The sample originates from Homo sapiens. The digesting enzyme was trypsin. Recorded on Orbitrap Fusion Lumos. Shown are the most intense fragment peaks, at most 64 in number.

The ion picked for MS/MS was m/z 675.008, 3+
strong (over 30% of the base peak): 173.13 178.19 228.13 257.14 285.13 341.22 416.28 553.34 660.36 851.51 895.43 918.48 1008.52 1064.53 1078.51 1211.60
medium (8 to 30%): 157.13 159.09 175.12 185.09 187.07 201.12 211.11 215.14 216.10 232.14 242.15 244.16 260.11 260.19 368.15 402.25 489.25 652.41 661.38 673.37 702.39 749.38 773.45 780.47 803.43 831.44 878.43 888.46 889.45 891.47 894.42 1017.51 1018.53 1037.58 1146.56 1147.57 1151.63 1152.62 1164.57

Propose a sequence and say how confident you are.
VQQAGEMQNWAQVHGVLK
Assignment confidence: near certain, 99%

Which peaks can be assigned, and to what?
  260.19 y2
  416.28 y4
  553.34 y5
  652.41 y6
  780.47 y7
  851.51 y8
  1037.58 y9
  1151.63 y10
  228.13 b2
  211.11 b2-NH3
  159.09 imm W

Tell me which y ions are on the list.
y2, y4, y5, y6, y7, y8, y9 and y10.

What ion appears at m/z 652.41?
The signal at m/z 652.41 corresponds to y6, namely the last 6 residues (VHGVLK), charge 1+.

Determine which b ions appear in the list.
b2.

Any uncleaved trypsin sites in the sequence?
None.